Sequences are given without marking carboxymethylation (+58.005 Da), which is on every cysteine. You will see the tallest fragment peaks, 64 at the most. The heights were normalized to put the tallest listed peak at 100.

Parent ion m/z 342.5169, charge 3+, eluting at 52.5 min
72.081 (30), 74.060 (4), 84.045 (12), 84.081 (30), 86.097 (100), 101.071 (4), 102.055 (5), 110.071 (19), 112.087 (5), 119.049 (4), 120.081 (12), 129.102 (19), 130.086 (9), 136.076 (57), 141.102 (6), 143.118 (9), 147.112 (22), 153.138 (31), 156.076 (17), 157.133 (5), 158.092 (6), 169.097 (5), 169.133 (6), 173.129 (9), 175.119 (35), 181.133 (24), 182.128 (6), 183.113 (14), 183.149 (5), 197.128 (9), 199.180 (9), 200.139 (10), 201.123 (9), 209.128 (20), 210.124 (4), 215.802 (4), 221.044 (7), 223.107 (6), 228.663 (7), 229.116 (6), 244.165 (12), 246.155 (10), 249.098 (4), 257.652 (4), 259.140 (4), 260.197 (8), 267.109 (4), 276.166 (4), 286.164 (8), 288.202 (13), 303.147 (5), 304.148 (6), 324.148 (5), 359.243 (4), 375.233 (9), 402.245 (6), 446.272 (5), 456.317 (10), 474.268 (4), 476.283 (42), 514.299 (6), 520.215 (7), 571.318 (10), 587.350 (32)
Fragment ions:
m/z 74.060: a1
m/z 84.045: E-18 immonium
m/z 86.097: L/I immonium
m/z 102.055: E immonium
m/z 110.071: H immonium
m/z 112.087: R-17 immonium
m/z 158.092: y1-17
m/z 175.119: y1
m/z 246.155: y2
m/z 474.268: y4
m/z 587.350: y5
Best match: THAELLDAR (prob. 70%)

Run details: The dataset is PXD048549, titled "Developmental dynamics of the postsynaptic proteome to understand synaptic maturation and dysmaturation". Organisms in this study: Callithrix jacchus and Mus musculus. Conditions of this sample: health: normal; time: adult; extract: postsynaptic density fraction. The protein sample was treated with trypsin for digestion. Run on Q Exactive HF-X, fragmented with HCD.